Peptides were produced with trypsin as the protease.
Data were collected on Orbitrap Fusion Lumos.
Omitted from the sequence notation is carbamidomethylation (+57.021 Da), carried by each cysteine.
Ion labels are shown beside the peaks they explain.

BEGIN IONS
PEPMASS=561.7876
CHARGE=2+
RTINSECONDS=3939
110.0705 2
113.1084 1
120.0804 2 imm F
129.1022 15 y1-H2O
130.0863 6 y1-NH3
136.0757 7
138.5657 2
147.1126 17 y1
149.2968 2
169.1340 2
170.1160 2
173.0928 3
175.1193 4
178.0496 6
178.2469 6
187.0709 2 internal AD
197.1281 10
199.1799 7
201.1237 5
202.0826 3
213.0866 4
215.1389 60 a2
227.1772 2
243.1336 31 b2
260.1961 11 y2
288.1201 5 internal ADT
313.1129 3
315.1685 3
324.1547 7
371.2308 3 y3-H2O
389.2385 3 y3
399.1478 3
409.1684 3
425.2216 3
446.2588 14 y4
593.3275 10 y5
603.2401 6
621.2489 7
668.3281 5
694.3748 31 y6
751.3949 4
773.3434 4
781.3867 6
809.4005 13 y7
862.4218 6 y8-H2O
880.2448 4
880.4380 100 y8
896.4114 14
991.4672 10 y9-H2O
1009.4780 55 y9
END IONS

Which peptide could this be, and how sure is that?
IEADTFGELK (confidence 99%)

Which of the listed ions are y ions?
y1, y2, y3, y4, y5, y6, y7, y8 and y9.